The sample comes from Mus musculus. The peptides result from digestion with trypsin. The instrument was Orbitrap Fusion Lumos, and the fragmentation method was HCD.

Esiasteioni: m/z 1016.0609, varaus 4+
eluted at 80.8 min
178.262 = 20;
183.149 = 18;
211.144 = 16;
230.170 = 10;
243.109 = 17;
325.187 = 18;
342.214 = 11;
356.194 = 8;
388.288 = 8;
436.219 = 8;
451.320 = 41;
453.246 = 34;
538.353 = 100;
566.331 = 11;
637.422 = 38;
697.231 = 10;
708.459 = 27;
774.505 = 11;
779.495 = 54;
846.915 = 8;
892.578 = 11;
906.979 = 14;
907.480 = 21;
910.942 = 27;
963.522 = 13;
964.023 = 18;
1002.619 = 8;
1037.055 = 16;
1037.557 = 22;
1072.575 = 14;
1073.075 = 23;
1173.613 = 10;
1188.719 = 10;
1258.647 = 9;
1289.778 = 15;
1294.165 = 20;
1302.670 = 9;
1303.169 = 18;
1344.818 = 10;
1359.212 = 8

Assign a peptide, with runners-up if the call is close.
{"VLK(+304.21)EVESVTPEHC(+57.02)IFASNTSALPINQIAAVSK(+304.21)": 0.99}

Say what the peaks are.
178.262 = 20 ?;
183.149 = 18 int. LP-CO;
211.144 = 16 int. LP;
230.170 = 10 ?;
243.109 = 17 int. NQ;
325.187 = 18 int. PIN;
342.214 = 11 ?;
356.194 = 8 int. INQ;
388.288 = 8 ?;
436.219 = 8 ?;
451.320 = 41 y1;
453.246 = 34 int. PINQ;
538.353 = 100 y2;
566.331 = 11 int. PINQI;
637.422 = 38 y3;
697.231 = 10 ?;
708.459 = 27 y4;
774.505 = 11 b4;
779.495 = 54 y5;
846.915 = 8 ?;
892.578 = 11 y6;
906.979 = 14 b13(2+);
907.480 = 21 b13(2+) M+1;
910.942 = 27 ?;
963.522 = 13 b14(2+);
964.023 = 18 b14(2+) M+1;
1002.619 = 8 b6;
1037.055 = 16 b15(2+);
1037.557 = 22 b15(2+) M+1;
1072.575 = 14 b16(2+);
1073.075 = 23 b16(2+) M+1;
1173.613 = 10 ?;
1188.719 = 10 b8;
1258.647 = 9 b20-NH3(2+);
1289.778 = 15 ?;
1294.165 = 20 b21-NH3(2+);
1302.670 = 9 b21(2+);
1303.169 = 18 b21(2+) M+1;
1344.818 = 10 y10;
1359.212 = 8 b22(2+)

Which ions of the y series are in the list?
y1, y2, y3, y4, y5, y6 and y10.

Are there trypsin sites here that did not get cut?
The number of missed sites is 1: after K3.

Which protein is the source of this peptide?
Trifunctional enzyme subunit alpha, mitochondrial (Hadha, Q8BMS1), residues 458 to 489.

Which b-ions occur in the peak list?
b4, b6, b8, b13, b14, b15, b16, b21 and b22.